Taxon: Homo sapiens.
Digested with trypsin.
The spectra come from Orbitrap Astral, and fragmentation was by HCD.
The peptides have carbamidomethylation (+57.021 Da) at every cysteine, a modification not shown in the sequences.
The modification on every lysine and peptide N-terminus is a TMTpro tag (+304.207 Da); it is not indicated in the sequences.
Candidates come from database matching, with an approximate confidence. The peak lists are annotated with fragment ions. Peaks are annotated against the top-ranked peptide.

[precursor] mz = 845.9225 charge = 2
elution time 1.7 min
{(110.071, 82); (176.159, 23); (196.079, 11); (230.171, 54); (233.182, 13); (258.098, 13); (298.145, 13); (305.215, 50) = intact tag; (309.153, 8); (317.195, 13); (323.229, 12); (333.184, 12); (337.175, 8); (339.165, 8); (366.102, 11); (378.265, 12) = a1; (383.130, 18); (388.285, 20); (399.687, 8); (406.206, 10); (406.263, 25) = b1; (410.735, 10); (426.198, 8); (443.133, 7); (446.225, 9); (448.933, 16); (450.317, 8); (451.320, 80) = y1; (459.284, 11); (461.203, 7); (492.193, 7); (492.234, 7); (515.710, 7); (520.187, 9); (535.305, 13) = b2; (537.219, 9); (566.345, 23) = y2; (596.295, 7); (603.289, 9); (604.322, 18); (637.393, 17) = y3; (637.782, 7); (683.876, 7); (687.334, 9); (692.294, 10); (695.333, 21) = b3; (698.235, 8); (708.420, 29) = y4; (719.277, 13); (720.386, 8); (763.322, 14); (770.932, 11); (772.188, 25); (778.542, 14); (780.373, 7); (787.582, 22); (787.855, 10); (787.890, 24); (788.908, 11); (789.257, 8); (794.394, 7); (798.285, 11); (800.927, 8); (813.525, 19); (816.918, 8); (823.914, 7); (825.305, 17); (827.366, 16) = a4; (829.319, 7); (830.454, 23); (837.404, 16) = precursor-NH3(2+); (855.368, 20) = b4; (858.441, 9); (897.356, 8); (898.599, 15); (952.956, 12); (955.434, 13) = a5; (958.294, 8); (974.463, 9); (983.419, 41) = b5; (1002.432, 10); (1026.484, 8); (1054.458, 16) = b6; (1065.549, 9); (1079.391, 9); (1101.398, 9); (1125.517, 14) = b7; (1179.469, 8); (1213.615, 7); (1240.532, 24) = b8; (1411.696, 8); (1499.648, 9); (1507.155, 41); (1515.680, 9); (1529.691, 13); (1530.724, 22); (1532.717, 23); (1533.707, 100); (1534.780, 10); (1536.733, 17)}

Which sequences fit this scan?
TECCQAADK - almost certain

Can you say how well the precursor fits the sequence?
Theory gives m/z 845.9228; the error is then -0.4 ppm.

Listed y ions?
y1, y2, y3 and y4.